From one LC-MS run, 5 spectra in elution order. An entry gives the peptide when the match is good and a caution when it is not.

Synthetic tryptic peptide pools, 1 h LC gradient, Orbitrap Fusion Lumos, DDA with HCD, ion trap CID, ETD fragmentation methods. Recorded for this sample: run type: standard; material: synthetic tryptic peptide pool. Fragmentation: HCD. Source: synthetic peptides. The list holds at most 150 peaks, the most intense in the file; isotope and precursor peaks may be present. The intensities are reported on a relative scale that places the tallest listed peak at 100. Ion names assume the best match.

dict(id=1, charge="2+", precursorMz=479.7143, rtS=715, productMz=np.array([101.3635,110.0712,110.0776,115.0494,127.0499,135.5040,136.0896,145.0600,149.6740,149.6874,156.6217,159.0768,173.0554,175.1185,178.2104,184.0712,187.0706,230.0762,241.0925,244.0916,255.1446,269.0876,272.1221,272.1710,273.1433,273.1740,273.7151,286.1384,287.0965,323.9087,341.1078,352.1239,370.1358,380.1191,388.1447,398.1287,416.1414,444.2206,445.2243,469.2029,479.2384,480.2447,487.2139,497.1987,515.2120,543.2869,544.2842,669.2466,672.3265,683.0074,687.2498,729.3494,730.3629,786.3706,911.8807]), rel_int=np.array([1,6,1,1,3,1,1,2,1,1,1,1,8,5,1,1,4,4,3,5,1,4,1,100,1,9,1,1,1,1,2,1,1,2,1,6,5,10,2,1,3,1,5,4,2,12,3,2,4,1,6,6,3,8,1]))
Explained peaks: 175.1185 -> y1 +R, 272.1710 -> y2 +P, 444.2206 -> y4 +GD, 543.2869 -> y5 +V, 672.3265 -> y6 +E, 729.3494 -> y7 +G, 786.3706 -> y8 +G, 173.0554 -> b2 +GD, 230.0762 -> b3 +G, 287.0965 -> b4 +G, 416.1414 -> b5 +E, 515.2120 -> b6 +V, 687.2498 -> b8 +GD, 255.1446 -> y2-17, 269.0876 -> b4-18, 398.1287 -> b5-18, 497.1987 -> b6-18, 669.2466 -> b8-18, 145.0600 -> a2, 388.1447 -> a5, 487.2139 -> a6, 115.0494 -> internal GG, 159.0768 -> internal GE-28, 187.0706 -> internal GE, 244.0916 -> internal GGE, 272.1221 -> internal VGD, 286.1384 -> internal GEV, 273.1740 -> y2 isotope, 445.2243 -> y4 isotope, 544.2842 -> y5 isotope, 730.3629 -> y7 isotope
Peptide: GDGGEVGDPR
P(correct): 0.99

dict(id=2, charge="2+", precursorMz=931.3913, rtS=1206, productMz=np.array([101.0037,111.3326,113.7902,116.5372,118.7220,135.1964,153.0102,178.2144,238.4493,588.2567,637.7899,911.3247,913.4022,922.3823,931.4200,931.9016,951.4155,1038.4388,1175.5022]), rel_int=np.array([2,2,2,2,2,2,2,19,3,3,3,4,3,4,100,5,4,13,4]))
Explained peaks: 951.4155 -> y9, 1038.4388 -> y10 +S, 1175.5022 -> y11 +H, 588.2567 -> y11^2+, 637.7899 -> y12^2+ +V, 922.3823 -> parent-18^2+
Peptide: DLEDDVHSSSANNTSDR
P(correct): 0.90

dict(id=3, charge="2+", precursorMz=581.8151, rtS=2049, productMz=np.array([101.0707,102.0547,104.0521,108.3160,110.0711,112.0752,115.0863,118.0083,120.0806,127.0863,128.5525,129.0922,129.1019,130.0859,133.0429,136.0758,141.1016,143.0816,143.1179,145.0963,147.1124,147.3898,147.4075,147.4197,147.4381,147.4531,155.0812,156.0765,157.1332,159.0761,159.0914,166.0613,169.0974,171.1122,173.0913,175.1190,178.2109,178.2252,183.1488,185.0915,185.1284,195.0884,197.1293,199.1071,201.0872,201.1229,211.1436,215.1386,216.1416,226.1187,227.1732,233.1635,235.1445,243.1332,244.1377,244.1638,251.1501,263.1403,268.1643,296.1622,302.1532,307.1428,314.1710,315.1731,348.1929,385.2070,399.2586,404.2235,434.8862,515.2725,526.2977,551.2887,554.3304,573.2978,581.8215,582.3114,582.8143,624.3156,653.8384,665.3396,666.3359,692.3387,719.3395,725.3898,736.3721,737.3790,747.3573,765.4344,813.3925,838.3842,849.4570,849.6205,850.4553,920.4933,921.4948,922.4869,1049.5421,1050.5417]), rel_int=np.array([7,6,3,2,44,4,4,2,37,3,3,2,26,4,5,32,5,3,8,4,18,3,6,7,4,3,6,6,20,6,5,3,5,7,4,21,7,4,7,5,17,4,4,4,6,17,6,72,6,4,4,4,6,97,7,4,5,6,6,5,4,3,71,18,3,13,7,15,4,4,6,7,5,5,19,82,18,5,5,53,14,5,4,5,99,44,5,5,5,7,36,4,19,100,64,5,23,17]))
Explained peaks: 175.1190 -> y1 +R, 404.2235 -> y3 +TQ, 551.2887 -> y4 +F, 665.3396 -> y5 +N, 736.3721 -> y6 +A, 849.4570 -> y7 +L, 920.4933 -> y8 +A, 1049.5421 -> y9 +E, 243.1332 -> b2 +IE, 314.1710 -> b3 +A, 719.3395 -> y6-17, 296.1622 -> b3-18, 215.1386 -> a2, 573.2978 -> parent-17^2+, 581.8215 -> parent^2+, 157.1332 -> internal AL-28, 173.0913 -> internal EA-28, 185.1284 -> internal AL, 201.0872 -> internal EA, 385.2070 -> internal EALA, 101.0707 -> Q immonium, 102.0547 -> E immonium, 120.0806 -> F immonium, 216.1416 -> a2 isotope, 244.1377 -> b2 isotope, 315.1731 -> b3 isotope, 666.3359 -> y5 isotope, 737.3790 -> y6 isotope, 850.4553 -> y7 isotope, 921.4948 -> y8 isotope, 922.4869 -> y8 2nd isotope, 1050.5417 -> y9 isotope
Peptide: IEALANFTQR
P(correct): 0.99

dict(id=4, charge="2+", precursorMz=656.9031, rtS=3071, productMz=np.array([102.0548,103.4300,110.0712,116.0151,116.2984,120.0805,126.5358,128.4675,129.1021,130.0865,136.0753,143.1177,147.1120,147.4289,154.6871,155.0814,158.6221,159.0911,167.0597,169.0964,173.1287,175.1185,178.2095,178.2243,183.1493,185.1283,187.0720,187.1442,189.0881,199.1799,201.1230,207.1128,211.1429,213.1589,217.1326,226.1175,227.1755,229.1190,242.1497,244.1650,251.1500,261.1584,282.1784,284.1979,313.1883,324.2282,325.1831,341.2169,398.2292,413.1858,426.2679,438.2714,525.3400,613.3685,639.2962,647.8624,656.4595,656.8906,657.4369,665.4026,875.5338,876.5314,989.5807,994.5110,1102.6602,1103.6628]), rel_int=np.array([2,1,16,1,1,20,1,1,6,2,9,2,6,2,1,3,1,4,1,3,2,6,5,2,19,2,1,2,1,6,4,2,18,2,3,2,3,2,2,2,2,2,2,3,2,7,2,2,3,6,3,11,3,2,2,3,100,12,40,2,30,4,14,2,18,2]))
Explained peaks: 175.1185 -> y1 +R, 665.4026 -> y5, 875.5338 -> y7 +PL, 989.5807 -> y8 +N, 1102.6602 -> y9 +L, 211.1429 -> b2 +PI, 324.2282 -> b3 +L, 438.2714 -> b4 +N, 183.1493 -> a2, 199.1799 -> internal IL-28, 227.1755 -> internal IL, 325.1831 -> internal LNP, 341.2169 -> internal ILN, 136.0753 -> Y immonium, 876.5314 -> y7 isotope, 1103.6628 -> y9 isotope
Peptide: PILNPLIYTLR
P(correct): 0.80
Other possibilities: PLLNPLIYTLR, probability 0.05; PLLNPIIYTLR, probability 0.05; PILNPIIYTLR, probability 0.05

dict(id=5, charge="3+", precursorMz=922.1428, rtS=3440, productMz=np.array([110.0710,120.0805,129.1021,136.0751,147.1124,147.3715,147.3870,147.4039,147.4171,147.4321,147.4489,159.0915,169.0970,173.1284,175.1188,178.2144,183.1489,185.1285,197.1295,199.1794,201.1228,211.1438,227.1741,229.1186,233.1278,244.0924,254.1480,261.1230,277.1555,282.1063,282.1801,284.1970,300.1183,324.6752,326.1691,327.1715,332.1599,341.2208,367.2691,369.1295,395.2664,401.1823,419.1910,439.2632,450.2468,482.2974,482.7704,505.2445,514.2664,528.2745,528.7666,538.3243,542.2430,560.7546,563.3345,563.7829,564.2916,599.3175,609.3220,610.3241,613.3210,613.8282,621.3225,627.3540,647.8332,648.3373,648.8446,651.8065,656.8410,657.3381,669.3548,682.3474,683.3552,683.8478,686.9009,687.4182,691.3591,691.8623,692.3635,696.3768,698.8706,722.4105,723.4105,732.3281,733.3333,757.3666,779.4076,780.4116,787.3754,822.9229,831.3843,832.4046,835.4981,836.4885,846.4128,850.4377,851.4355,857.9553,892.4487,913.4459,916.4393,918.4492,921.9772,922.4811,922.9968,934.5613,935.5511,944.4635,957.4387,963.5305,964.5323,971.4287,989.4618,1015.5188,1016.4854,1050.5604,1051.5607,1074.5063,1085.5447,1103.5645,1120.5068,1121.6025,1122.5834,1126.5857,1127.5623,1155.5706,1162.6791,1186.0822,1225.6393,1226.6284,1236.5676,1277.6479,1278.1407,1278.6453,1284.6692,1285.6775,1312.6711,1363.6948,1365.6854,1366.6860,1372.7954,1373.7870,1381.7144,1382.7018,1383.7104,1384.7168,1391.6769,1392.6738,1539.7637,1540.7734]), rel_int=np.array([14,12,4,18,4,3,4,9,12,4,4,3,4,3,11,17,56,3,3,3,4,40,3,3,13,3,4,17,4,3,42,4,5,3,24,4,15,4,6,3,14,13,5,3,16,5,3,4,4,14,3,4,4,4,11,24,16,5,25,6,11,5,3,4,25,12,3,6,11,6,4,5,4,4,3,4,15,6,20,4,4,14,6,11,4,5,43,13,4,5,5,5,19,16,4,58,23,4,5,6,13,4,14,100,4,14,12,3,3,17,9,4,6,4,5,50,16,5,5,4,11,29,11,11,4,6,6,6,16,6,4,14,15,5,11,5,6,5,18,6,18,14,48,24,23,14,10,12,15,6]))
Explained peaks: 175.1188 -> y1 +R, 450.2468 -> y3 +FQ, 563.3345 -> y4 +L, 692.3635 -> y5 +E, 779.4076 -> y6 +S, 850.4377 -> y7 +A, 963.5305 -> y8 +L, 1050.5604 -> y9 +S, 1121.6025 -> y10 +A, 1284.6692 -> y11 +Y, 1381.7144 -> y12 +P, 691.3591 -> y12^2+, 1539.7637 -> y14 +SA, 1277.6479 -> y23^2+, 211.1438 -> b2 +PL, 282.1801 -> b3 +A, 395.2664 -> b4 +L, 482.2974 -> b5 +S, 528.2745 -> b9^2+, 1126.5857 -> b10 +A, 563.7829 -> b10^2+, 1225.6393 -> b11 +V, 613.3210 -> b11^2+, 1312.6711 -> b12 +S, 656.8410 -> b12^2+, 1103.5645 -> y10-18, 1363.6948 -> y12-18, 682.3474 -> y12-18^2+, 627.3540 -> b6-18, 647.8332 -> b12-18^2+, 1365.6854 -> b13-18, 892.4487 -> b17-18^2+, 183.1489 -> a2, 367.2691 -> a4, 1382.7018 -> parent^2+, 169.0970 -> internal AP, 173.1284 -> internal LS-28, 185.1285 -> internal LA, 201.1228 -> internal LS, 233.1278 -> internal PY-28, 261.1230 -> internal PY, 277.1555 -> internal YL, 332.1599 -> internal APY, 369.1295 -> internal C[Carbamidomethyl]HA, 419.1910 -> internal SAPY, 110.0710 -> H immonium, 120.0805 -> F immonium, 136.0751 -> Y immonium, 564.2916 -> b10^2+ isotope, 613.8282 -> b11^2+ isotope, 648.3373 -> b12-18^2+ isotope, 648.8446 -> b12-18^2+ 2nd isotope, 657.3381 -> b12^2+ isotope, 691.8623 -> y12^2+ isotope, 780.4116 -> y6 isotope, 851.4355 -> y7 isotope, 964.5323 -> y8 isotope, 1051.5607 -> y9 isotope, 1226.6284 -> b11 isotope, 1278.1407 -> y23^2+ isotope, 1278.6453 -> y23^2+ 2nd isotope, 1285.6775 -> y11 isotope, 1366.6860 -> b13-18 isotope, 1540.7734 -> y14 isotope
Peptide: PLALSYLC[Carbamidomethyl]HAVSAPYASLASELFQR
P(correct): 0.99